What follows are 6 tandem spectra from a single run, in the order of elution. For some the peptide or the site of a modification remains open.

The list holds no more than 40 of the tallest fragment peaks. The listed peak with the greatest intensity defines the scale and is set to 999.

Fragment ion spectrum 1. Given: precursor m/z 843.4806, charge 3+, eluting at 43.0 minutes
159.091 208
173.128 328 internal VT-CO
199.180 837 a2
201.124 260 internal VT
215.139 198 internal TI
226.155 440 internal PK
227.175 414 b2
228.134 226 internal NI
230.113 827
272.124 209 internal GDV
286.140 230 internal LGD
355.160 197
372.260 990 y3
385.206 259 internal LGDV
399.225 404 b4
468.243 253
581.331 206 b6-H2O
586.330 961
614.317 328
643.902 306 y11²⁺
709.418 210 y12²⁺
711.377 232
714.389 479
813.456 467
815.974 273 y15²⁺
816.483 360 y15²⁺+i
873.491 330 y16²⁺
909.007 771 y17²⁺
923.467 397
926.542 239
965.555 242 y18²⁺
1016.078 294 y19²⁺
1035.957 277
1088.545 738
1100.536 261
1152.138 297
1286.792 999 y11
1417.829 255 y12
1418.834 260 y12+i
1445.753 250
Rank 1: LLGDVTIAN[Deamidated]GGVMPNIHNLLLPKK (fairly confident)

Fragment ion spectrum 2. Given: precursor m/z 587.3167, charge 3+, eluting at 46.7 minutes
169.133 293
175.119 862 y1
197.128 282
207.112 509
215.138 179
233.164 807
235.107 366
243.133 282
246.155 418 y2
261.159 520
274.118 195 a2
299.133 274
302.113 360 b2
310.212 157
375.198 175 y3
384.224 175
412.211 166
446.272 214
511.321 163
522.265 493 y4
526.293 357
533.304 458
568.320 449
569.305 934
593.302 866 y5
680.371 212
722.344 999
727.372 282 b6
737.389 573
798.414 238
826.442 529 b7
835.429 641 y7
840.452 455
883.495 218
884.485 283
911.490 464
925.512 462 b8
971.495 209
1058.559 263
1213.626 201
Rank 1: DWLKPSVVVE[Methyl]AFEAR (doubtful)

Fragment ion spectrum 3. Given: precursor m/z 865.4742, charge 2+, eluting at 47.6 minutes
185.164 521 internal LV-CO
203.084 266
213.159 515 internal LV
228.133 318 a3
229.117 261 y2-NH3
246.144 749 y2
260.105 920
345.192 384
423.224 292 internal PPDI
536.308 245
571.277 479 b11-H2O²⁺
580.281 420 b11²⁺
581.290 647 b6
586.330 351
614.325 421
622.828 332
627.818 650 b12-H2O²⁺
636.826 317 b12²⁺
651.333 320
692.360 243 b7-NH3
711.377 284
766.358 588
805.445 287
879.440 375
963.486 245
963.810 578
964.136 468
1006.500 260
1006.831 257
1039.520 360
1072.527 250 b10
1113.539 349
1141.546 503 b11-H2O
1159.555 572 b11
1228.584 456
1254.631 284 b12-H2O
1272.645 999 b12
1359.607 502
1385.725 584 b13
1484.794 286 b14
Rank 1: TGPPDIKDTFSLLVLN (fairly confident)

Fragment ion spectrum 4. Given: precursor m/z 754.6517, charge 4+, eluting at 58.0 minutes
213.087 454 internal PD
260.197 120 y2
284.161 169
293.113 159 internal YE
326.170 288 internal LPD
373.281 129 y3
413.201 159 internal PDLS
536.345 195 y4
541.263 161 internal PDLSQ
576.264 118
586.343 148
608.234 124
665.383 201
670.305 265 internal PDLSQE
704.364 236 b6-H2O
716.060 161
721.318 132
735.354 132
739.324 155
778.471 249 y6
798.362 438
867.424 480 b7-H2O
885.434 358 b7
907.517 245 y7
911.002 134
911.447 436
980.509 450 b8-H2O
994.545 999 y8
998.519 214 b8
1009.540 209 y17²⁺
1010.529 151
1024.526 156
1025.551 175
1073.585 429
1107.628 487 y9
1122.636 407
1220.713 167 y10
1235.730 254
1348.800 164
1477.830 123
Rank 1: KYETLSYLPDLSQEQLLSEVE[Methyl]YLLK (doubtful); or KYETLSYLPDLSQEQLLSE[Methyl]VEYLLK (doubtful)

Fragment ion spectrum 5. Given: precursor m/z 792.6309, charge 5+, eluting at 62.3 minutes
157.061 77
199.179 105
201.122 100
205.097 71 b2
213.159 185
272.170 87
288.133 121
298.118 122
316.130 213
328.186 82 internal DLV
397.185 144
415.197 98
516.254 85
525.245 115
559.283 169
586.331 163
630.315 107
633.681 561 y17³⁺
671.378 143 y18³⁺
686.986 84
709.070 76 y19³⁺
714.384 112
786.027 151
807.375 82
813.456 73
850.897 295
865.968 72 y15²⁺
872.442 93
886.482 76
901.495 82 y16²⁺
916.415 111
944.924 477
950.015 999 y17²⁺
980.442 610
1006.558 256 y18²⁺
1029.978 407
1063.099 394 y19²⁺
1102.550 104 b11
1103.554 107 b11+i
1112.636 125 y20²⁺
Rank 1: GFLGQSQLEAALTGMDLVIIPAGIPRKPGMTRDDLFK selected as M+3 (tentative)

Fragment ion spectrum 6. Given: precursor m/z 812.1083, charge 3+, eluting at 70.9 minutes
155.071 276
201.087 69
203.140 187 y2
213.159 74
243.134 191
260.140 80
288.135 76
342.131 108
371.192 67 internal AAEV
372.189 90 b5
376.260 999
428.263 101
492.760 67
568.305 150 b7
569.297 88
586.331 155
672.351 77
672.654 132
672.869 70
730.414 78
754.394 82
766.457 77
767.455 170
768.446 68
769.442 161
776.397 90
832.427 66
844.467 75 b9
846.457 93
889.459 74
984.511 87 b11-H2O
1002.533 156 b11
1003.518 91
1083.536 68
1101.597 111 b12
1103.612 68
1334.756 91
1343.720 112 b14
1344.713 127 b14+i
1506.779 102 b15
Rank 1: VGSGAPVYLSAVLEYLAAEVLELA (fairly confident)

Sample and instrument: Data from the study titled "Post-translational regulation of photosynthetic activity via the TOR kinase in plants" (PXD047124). The specimen is from Nicotiana benthamiana. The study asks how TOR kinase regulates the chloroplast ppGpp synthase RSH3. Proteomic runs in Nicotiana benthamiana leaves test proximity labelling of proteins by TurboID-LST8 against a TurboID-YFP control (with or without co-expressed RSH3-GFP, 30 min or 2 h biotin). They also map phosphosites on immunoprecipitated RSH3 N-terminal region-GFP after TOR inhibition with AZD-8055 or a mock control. Sample details: material: leaf; treatment: vehicle (DMSO). The sample was digested using trypsin. The fragmentation method was HCD, and the measurements were made on Q Exactive.